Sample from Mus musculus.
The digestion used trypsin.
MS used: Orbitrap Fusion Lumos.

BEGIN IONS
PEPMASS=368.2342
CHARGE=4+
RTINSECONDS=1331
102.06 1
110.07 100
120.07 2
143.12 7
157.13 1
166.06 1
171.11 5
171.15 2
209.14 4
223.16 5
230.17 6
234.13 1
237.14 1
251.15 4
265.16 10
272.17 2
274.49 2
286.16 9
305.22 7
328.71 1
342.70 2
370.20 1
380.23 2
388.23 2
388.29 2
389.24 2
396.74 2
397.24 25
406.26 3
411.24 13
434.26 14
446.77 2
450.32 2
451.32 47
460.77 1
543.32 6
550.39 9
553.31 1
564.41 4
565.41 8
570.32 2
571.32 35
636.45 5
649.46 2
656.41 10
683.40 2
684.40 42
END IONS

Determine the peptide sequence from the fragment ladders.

The precursor m/z of 368.2342 at charge 4+ translates to a neutral mass of 1468.908 Da.

Beginning at water plus a proton (19.018), read the y ions from the C-terminus:
y1 451.32: +432.30 = K(+304.21)
y2 550.39: +99.07 = V
y3 649.46: +99.07 = V
From the final y ion to the whole peptide (MH+): 820.45 = a stretch that the mass alone does not identify

We read the b series from the N-terminus, starting from a proton (1.007):
b1 434.26: +433.25 = E with the terminal +304.21
b2 571.32: +137.06 = H
b3 684.40: +113.08 = L/I

The complement of y 649.46 lies 137.06 from b 684.40: H

Match = [+304.2071]-EHLHVVK[+304.2071], mass (calc.) = 1468.901 Da. The ladders do not distinguish L from I.

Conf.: 99%
Fragment ions:
* 102.06 = E immonium
* 110.07 = H immonium
* 209.14 = int HV-CO
* 223.16 = int HL-CO
* 237.14 = int HV
* 251.15 = int HL
* 274.49 = b4+++
* 286.16 = b2++
* 305.22 = cleaved tag
* 342.70 = b3++
* 406.26 = a1
* 411.24 = b4++
* 434.26 = b1
* 451.32 = y1
* 460.77 = b5++
* 543.32 = a2
* 550.39 = y2
* 553.31 = b2-H2O
* 571.32 = b2
* 649.46 = y3
* 656.41 = a3
* 684.40 = b3